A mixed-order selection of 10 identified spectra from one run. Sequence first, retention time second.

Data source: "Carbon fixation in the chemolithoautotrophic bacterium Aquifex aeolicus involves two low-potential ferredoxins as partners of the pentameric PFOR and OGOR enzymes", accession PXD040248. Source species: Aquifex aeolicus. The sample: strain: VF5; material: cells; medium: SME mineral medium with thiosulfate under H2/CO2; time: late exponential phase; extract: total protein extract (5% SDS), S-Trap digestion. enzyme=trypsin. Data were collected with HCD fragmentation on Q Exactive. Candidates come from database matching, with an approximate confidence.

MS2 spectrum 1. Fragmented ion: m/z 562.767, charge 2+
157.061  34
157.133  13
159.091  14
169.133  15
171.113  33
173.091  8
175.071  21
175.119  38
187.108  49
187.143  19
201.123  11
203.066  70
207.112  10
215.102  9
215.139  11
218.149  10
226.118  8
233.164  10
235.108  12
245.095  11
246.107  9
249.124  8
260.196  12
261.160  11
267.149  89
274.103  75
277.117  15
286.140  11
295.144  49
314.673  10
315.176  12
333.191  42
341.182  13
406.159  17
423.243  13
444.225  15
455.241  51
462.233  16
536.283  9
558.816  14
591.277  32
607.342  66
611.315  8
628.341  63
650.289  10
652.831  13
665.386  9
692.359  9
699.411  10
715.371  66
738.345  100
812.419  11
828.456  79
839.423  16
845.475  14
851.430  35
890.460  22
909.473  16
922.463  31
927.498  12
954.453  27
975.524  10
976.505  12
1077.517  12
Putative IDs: {"SDALFEEWK": "high, 99%"}
Labelled peaks:
y2+: 333.19
y3+: 462.23
y4+: 591.28
y5+: 738.35
y6+: 851.43
y7+: 922.46
b2+: 203.07
b3+: 274.10
y3-H2O+: 444.23
a2+: 175.07
a3+: 246.11
int FEE: 406.16
imm(W): 159.09
tR = 111.0 min

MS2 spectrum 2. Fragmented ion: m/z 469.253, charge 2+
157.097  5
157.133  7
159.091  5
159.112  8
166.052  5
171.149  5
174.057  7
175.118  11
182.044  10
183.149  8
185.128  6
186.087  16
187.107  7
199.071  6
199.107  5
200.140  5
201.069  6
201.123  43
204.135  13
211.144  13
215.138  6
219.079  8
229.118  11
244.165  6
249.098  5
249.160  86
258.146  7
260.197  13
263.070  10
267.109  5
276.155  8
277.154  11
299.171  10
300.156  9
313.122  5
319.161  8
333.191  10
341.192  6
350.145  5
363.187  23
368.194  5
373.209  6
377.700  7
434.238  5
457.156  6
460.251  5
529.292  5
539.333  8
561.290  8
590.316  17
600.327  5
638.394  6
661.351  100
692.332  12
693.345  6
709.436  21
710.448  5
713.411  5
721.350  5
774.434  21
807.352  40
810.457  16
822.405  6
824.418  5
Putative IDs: {"YIANISEK": "high, 98%"}
Labelled peaks:
y2+: 276.16
y3+: 363.19
y5+: 590.32
y6+: 661.35
y7+: 774.43
b2+: 277.15
y2-H2O+: 258.15
a2+: 249.16
prec-H2O++: 460.25
int IAN: 299.17
tR = 47.6 min

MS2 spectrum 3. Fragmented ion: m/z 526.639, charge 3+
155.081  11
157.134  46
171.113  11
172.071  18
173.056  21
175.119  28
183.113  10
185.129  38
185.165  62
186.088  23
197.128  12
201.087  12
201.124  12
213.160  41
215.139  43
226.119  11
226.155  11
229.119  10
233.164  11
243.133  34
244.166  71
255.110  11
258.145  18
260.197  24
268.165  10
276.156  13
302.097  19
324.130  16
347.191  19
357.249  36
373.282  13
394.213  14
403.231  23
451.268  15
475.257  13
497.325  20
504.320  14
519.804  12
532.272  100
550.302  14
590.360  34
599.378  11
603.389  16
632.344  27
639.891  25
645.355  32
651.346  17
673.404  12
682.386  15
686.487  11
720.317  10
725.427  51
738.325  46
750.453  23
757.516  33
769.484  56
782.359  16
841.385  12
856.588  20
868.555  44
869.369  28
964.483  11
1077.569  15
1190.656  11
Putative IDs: {"GAGNVGEHVASLILLK": "high, 99%"}
Labelled peaks:
y2+: 260.20
y3+: 373.28
y6+: 686.49
y7+: 757.52
y8+: 856.59
y9++: 497.33
y11++: 590.36
y12++: 639.89
y14++: 725.43
b3+: 186.09
b14-NH3++: 651.35
tR = 123.9 min

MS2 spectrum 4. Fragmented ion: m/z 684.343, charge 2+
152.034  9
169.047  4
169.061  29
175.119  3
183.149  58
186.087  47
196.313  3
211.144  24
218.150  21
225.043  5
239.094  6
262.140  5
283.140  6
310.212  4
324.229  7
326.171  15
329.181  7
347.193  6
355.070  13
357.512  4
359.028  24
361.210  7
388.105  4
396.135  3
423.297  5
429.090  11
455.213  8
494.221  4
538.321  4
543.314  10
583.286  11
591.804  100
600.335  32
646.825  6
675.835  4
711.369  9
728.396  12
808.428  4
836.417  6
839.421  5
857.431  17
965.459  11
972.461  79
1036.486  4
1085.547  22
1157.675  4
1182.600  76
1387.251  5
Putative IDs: {"GQPIDEQGPVEAK": "high, 99%"}
Labelled peaks:
y2+: 218.15
y3+: 347.19
y5+: 543.31
y6+: 600.34
y7+: 728.40
y8+: 857.43
y9+: 972.46
y10+: 1085.55
y11+: 1182.60
y11++: 591.80
b2+: 186.09
b3+: 283.14
y3-H2O+: 329.18
y7-NH3+: 711.37
y8-H2O+: 839.42
y11-NH3++: 583.29
y12-H2O++: 646.83
b2-NH3+: 169.06
b5-NH3+: 494.22
prec-NH3++: 675.84
int PI-CO: 183.15
int PI: 211.14
int PID: 326.17
int PIDE: 455.21
tR = 51.5 min

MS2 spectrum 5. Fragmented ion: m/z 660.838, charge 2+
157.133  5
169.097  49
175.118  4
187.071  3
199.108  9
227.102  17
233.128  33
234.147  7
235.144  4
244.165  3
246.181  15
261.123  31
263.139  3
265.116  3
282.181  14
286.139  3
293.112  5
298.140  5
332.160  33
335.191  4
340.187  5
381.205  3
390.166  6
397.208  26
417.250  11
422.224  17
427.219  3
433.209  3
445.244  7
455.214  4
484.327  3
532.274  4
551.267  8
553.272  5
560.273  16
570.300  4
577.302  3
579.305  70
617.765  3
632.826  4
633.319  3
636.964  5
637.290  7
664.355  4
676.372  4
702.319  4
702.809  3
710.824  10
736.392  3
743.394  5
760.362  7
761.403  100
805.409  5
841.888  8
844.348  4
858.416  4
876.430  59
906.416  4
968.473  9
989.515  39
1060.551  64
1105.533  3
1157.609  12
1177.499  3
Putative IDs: {"YPAIDPLESTSK": "high, 99%"}
Labelled peaks:
y2+: 234.15
y3+: 335.19
y4+: 422.22
y5+: 551.27
y6+: 664.36
y7+: 761.40
y7++: 381.21
y8+: 876.43
y9+: 989.52
y10+: 1060.55
y11+: 1157.61
y11++: 579.31
b2+: 261.12
b3+: 332.16
b4+: 445.24
b5+: 560.27
y7-H2O+: 743.39
y8-H2O+: 858.42
y11-H2O++: 570.30
b9-H2O+: 968.47
a2+: 233.13
a4+: 417.25
a5+: 532.27
int PA: 169.10
int PAI: 282.18
int PLE: 340.19
int PAID: 397.21
int PLES: 427.22
int DPLE: 455.21
tR = 96.1 min

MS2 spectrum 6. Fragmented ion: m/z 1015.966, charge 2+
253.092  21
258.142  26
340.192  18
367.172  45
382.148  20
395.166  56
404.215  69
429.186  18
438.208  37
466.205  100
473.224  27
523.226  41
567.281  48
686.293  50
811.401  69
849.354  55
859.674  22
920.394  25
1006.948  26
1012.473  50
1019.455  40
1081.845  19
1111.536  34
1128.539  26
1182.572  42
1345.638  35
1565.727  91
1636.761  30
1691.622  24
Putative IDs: {"AADHAGYYAVSNPFYGAEK": "high, 99%"}
Labelled peaks:
y4+: 404.22
y5+: 567.28
y7+: 811.40
y9+: 1012.47
y10+: 1111.54
y11+: 1182.57
y12+: 1345.64
y14+: 1565.73
y15+: 1636.76
b4+: 395.17
b5+: 466.21
b6+: 523.23
b7+: 686.29
b8+: 849.35
b9+: 920.39
b10+: 1019.46
y2-H2O+: 258.14
a4+: 367.17
a5+: 438.21
prec-H2O++: 1006.95
int DH: 253.09
int HAGY: 429.19
tR = 100.5 min

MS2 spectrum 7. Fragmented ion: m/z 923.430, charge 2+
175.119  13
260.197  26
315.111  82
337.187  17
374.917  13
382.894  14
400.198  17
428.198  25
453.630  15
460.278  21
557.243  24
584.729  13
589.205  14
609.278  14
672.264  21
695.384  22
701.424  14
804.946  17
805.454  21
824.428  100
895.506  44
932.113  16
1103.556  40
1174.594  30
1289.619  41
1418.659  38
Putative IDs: {"PGC[Carbamidomethyl]IEDATDDAQLAELK": "high, 99%"}
Labelled peaks:
y2+: 260.20
y4+: 460.28
y6+: 701.42
y10+: 1103.56
y11+: 1174.59
y12+: 1289.62
y13+: 1418.66
b3+: 315.11
b4+: 428.20
b5+: 557.24
b6+: 672.26
a4+: 400.20
tR = 110.2 min

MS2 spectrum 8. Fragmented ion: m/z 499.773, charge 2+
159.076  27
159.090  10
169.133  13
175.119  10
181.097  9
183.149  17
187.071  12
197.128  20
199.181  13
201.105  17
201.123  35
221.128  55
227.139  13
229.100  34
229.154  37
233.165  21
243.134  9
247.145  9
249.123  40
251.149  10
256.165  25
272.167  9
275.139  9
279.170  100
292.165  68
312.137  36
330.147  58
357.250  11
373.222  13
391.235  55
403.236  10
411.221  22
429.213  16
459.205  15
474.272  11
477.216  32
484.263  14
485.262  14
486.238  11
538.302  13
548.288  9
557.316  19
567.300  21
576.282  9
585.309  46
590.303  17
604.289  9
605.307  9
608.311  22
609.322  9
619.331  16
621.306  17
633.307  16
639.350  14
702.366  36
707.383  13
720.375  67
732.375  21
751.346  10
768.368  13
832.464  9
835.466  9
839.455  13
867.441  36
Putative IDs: {"YKVPMTFI": "high, 99%"}
Labelled peaks:
y2+: 279.17
y5+: 608.31
y6+: 707.38
y7+: 835.47
b2+: 292.17
b3+: 391.24
b5+: 619.33
b6+: 720.38
b7+: 867.44
y5-H2O+: 590.30
b2-NH3+: 275.14
b3-H2O+: 373.22
b6-H2O+: 702.37
int PMT-H2O: 312.14
int PMT: 330.15
int VPMT: 429.21
int PMTF: 477.22
tR = 122.1 min

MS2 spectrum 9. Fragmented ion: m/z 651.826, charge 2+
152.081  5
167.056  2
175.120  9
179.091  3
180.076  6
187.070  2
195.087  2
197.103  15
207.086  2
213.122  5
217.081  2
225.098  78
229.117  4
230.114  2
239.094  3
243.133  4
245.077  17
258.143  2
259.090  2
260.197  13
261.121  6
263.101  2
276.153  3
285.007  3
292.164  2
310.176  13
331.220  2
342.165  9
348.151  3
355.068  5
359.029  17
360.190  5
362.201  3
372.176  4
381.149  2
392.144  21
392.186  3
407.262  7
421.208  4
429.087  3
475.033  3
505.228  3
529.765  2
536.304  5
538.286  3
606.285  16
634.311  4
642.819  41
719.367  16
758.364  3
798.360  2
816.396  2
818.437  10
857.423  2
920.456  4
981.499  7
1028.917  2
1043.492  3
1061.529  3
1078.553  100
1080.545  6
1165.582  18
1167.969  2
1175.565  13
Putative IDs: {"HSPYVLGGTSER": "high, 99%"}
Labelled peaks:
y1+: 175.12
y6+: 606.29
y7+: 719.37
y7++: 360.19
y8+: 818.44
y9+: 981.50
y10+: 1078.55
y11+: 1165.58
b2+: 225.10
y10-NH3+: 1061.53
b2-H2O+: 207.09
a2+: 197.10
prec-H2O++: 642.82
int SE: 217.08
int PY: 261.12
tR = 45.6 min

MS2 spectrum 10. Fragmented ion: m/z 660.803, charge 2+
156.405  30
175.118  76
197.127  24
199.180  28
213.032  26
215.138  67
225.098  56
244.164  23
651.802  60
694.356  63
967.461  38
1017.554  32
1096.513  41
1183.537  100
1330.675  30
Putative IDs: {"HSEC[Carbamidomethyl]LTGDVFR": "high, 99%"}
Labelled peaks:
y1+: 175.12
y6+: 694.36
y8+: 967.46
y9+: 1096.51
y10+: 1183.54
b2+: 225.10
prec-H2O++: 651.80
int LT-H2O: 197.13
int LT: 215.14
tR = 68.4 min